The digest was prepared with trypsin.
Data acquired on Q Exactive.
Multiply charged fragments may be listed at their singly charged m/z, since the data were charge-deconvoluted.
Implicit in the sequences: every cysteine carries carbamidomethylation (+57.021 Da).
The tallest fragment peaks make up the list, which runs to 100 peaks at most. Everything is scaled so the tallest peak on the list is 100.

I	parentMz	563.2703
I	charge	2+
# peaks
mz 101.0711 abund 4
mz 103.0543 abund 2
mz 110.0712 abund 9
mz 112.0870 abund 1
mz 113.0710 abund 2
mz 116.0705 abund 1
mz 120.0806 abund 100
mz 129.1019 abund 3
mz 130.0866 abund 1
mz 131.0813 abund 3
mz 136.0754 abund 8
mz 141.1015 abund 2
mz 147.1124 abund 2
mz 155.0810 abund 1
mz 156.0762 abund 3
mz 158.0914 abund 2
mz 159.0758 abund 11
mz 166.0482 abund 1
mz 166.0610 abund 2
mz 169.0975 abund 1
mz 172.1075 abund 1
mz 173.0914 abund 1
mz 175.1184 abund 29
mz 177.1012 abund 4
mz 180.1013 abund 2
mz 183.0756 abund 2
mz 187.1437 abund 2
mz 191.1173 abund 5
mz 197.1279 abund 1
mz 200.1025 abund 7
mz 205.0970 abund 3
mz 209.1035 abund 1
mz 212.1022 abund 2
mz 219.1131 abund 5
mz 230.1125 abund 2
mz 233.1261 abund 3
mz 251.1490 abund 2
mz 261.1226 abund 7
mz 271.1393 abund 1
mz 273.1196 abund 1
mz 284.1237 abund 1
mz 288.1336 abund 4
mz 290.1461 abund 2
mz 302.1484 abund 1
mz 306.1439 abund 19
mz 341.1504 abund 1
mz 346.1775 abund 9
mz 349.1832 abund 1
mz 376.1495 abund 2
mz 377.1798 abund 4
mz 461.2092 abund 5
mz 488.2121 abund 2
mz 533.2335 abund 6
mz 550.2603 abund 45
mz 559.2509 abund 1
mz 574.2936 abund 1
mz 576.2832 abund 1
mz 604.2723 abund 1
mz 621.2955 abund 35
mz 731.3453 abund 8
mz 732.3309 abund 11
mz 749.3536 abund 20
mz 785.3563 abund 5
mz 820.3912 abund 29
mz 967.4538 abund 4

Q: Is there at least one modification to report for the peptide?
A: Negative.

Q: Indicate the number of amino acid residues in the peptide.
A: Residues: 10.

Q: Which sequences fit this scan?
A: TGFAQAPYDR
Confidence: 99%

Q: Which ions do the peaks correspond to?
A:
120.0806	Imm-F
550.2603	y4
621.2955	y5
820.3912	y7
175.1184	y1
749.3536	y6
306.1439	b3
732.3309	y6-NH3
159.0758	b2
136.0754	Imm-Y
731.3453	y6-H2O
261.1226	internal PY
200.1025	internal AQ
533.2335	y4-NH3
191.1173	internal FA-CO
219.1131	internal FA
101.0711	Imm-Q
967.4538	y8
377.1798	b4
177.1012	internal GF-CO
288.1336	b3-H2O
205.0970	internal GF
131.0813	a2
233.1261	internal PY-CO
376.1495	internal PYD
158.0914	y1-NH3
141.1015	internal AP-CO
488.2121	b5-NH3
290.1461	y2
604.2723	y5-NH3
349.1832	a4
559.2509	b6-NH3
112.0870	Imm-R-NH3
169.0975	internal AP
273.1196	y2-NH3
172.1075	internal AQ-CO
302.1484	y5-H2O++
271.1393	internal AQA

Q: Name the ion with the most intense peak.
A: mz=120.0806; ion=Imm-F; description=the immonium ion of phenylalanine

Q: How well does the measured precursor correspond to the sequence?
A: Error +0.9 ppm vs. calculated m/z 563.2698.